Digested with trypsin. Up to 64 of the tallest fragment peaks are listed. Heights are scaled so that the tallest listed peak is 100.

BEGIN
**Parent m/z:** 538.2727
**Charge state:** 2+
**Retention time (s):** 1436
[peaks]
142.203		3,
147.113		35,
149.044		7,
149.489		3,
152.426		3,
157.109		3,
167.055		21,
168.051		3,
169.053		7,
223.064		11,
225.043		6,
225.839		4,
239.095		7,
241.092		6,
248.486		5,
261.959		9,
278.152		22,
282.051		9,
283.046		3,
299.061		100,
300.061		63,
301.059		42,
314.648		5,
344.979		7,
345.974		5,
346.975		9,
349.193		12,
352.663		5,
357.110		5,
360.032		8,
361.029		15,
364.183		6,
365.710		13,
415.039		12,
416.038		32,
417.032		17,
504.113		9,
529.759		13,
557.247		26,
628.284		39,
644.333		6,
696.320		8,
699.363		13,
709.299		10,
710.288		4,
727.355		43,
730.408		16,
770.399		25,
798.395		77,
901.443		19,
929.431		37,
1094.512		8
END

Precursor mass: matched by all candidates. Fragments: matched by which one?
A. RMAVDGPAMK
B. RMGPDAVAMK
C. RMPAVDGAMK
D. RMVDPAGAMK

Option B, RMGPDAVAMK. The number of matched b and y ions is 7 for A, 10 for B, 7 for C and 7 for D.

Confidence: almost certain
Ions assigned: 147.113: y1+, 278.152: y2+, 349.193: y3+, 557.247: b5+, 628.284: b6+, 314.648: b6++, 727.355: b7+, 364.183: b7++, 798.395: b8+, 929.431: b9+, 770.399: y8-H2O+, 901.443: y9-H2O+, 699.363: a7+, 529.759: precursor-NH3++